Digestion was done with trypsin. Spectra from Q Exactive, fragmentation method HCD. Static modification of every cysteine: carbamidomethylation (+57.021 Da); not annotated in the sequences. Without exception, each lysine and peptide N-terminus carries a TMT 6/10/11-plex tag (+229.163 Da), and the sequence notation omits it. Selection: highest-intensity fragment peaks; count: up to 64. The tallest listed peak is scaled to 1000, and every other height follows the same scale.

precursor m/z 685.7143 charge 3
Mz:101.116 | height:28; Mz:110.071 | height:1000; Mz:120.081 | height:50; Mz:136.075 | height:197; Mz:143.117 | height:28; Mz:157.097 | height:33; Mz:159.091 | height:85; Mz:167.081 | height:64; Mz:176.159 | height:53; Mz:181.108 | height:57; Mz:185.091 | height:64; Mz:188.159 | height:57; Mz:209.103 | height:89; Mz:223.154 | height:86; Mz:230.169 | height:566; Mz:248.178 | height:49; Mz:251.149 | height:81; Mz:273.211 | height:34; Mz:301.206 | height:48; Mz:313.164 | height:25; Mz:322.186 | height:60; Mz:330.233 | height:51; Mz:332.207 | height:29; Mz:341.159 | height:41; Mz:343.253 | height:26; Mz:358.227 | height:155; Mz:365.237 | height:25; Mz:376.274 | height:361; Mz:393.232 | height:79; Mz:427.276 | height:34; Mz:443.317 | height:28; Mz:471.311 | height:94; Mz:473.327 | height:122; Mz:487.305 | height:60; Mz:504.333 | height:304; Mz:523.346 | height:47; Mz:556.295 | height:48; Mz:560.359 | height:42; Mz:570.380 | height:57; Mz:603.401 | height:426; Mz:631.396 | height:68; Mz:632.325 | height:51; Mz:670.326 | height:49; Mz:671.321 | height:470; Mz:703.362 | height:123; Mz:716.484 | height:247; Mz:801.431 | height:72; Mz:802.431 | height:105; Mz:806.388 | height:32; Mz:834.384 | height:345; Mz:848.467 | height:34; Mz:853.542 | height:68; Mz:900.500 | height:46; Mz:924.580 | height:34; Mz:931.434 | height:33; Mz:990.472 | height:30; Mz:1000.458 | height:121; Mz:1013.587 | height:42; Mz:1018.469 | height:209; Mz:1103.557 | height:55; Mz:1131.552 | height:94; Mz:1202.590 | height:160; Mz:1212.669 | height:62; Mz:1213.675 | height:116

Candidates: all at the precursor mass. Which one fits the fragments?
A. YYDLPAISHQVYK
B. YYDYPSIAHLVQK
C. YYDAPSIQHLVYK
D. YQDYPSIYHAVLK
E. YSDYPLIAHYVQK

Final answer: B, YYDYPSIAHLVQK. Count the b and y ions that match: 4 for A, 16 for B, 4 for C, 3 for D and 4 for E.

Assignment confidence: 0.99
Peak labels: 110.071: H immonium, 230.169: tag ion, 671.321: b3, 603.401: y3, 376.274: y1, 834.384: b4, 504.333: y2, 716.484: y4, 1018.469: b6, 136.075: Y immonium, 1202.590: b8, 1000.458: b6-H2O, 1131.552: b7, 209.103: internal AH, 223.154: internal HL-CO, 251.149: internal HL, 393.232: b1, 853.542: y5, 167.081: internal PS-H2O, 185.091: internal PS, 487.305: y2-NH3, 322.186: internal IAH, 181.108: internal AH-CO, 1103.557: a7, 670.326: b9 2+, 556.295: b2, 924.580: y6, 427.276: y5 2+, 157.097: internal PS-CO, 931.434: b5, 806.388: a4, 990.472: a6, 365.237: a1